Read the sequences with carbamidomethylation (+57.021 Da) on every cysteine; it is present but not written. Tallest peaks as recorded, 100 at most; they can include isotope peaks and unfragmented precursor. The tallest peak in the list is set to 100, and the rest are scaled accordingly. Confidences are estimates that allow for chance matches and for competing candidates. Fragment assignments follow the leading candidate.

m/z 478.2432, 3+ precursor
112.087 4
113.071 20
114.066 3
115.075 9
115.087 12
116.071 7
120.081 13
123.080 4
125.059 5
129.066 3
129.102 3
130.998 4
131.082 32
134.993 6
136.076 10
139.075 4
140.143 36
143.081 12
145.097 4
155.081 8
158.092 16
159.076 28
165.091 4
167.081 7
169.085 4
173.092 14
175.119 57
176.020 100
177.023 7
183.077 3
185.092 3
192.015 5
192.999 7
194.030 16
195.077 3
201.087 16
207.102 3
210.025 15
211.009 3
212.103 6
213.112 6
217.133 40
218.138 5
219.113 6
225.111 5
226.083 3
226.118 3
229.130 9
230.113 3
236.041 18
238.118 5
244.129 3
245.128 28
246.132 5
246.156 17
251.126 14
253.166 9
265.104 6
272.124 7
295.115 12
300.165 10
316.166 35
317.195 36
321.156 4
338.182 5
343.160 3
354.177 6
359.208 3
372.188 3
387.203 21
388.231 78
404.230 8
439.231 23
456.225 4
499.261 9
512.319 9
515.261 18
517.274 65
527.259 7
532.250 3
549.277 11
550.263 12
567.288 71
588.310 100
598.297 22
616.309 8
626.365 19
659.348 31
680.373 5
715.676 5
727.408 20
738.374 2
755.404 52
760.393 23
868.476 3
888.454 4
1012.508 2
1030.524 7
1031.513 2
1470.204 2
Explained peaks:
m/z 175.12: y1
m/z 246.16: y2
m/z 317.20: y3
m/z 388.23: y4
m/z 517.27: y5
m/z 588.31: y6
m/z 659.35: y7
m/z 760.39: y8
m/z 888.45: y9
m/z 1030.52: y11
m/z 159.08: b2
m/z 158.09: y1-NH3
m/z 229.13: y2-NH3
m/z 300.17: y3-NH3
m/z 499.26: y5-H2O
m/z 372.19: y8-NH3++
m/z 1012.51: y11-H2O
m/z 238.12: b3-H2O
m/z 456.23: b5-H2O
m/z 527.26: b6-H2O
m/z 131.08: a2
m/z 226.12: internal TAA-H2O
m/z 244.13: internal TAA
m/z 272.12: internal AAE
m/z 316.17: internal PFA
m/z 343.16: internal AAEA
m/z 387.20: internal PFAA
m/z 515.26: internal PFAAQ
m/z 616.31: internal PFAAQT
m/z 112.09: imm(R-NH3)
m/z 120.08: imm(F)
ID: GTPFAAQTAAEAAAR 99%
Modified residues: none | Molecular formula: C61H97N19O21 | Monoisotopic mass: 1431.7106 Da | Precursor error: -2.0 ppm | Explained intensity: 45% | Order not shown by the fragments: G1-T2, P3-F4

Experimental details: The biological source of the sample is Synechococcus elongatus PCC 7942 = FACHB-805. The sample: strain: PCC 7942; material: cells; genotype: sucrose export strain (CscB-SPS); extract: streptavidin-enriched biotinylated proteins; comparison: ManS-APEX2 bait versus parent strain without fusion. Proteins were subjected to digestion with trypsin. MS instrument: Q Exactive. Multiply charged fragments may be listed at their singly charged m/z, since the data were charge-deconvoluted.